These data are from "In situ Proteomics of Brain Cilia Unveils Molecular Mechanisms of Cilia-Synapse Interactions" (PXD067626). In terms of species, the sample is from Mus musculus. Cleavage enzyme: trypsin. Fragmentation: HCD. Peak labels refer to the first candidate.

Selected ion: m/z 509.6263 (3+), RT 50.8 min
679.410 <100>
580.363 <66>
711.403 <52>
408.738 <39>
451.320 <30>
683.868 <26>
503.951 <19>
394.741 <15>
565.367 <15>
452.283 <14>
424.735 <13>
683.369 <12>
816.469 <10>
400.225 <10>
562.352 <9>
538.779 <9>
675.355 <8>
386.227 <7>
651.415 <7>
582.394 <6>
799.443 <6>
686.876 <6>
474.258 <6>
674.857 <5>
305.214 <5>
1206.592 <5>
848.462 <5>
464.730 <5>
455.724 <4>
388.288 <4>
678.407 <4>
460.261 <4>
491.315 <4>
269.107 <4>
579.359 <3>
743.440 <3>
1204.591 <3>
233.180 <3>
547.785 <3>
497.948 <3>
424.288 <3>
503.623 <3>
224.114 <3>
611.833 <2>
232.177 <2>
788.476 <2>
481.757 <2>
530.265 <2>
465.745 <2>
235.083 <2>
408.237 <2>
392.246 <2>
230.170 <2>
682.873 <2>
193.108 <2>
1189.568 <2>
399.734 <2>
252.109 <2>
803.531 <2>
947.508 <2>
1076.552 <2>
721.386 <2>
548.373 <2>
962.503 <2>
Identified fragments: [(224.114, "internal NH-CO"), (252.109, "internal NH"), (269.107, "internal HM"), (305.214, "cleaved tag"), (399.734, "b4-H2O^2"), (400.225, "b4-NH3^2"), (408.738, "b4^2"), (424.288, "a1"), (424.735, "y4^2"), (451.320, "y1"), (452.283, "b1"), (465.745, "b5-NH3^2"), (474.258, "b5^2"), (481.757, "y5^2"), (503.623, "p-H2O^3"), (503.951, "p-NH3^3"), (530.265, "b6-NH3^2"), (538.779, "b6^2"), (562.352, "y2-H2O"), (565.367, "b2"), (580.363, "y2"), (651.415, "a3"), (679.410, "b3"), (711.403, "y3"), (788.476, "a4"), (799.443, "b4-NH3"), (816.469, "b4"), (848.462, "y4"), (947.508, "b5"), (962.503, "y5"), (1076.552, "b6")]
Assignment: (tmtpro)-FLNHMEK(tmtpro) [99%]
Chemical formula: C57[13C]14H113N13[15N]4O17S
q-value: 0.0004
Cleavage: one end was not made by the enzyme